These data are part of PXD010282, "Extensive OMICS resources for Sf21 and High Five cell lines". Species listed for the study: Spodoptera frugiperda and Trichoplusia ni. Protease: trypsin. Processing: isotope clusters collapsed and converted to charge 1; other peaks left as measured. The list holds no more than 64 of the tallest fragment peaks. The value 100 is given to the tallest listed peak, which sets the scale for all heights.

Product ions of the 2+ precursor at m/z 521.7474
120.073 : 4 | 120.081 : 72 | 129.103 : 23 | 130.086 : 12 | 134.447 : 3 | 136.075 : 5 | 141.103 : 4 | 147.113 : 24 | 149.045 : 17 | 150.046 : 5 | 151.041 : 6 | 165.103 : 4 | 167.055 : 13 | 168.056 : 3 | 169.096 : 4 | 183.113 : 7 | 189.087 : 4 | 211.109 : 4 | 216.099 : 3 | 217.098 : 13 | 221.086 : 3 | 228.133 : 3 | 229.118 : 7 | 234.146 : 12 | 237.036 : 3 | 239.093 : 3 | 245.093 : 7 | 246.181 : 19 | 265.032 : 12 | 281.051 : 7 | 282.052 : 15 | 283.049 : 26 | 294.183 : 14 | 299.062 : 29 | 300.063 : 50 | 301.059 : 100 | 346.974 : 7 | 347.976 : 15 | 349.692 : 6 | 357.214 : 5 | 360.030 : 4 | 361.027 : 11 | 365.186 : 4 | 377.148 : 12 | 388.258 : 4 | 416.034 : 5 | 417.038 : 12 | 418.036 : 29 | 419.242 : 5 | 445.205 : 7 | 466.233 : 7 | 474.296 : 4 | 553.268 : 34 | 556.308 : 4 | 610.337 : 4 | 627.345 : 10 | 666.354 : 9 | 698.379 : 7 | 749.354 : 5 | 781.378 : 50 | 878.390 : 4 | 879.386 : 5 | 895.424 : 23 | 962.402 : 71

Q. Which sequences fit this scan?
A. FNDLSTMSK
Estimated probability: 99%

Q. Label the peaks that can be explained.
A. 147.113 y1, 234.146 y2, 365.186 y3, 466.233 y4, 553.268 y5, 666.354 y6, 781.378 y7, 895.424 y8, 377.148 b3, 129.103 y1-H2O, 130.086 y1-NH3, 878.390 y8-NH3, 245.093 b2-NH3, 120.081 imm(F)

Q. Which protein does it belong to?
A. Nucleolar GTP-binding protein 2 (LOC113501444, A0A7E5WCK4, Trichoplusia ni), residues 162 to 170.

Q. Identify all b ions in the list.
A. b3.

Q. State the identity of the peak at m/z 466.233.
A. m/z 466.233 is identified as y4, representing the last 4 residues (TMSK), charge 1+.

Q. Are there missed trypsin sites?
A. It has none.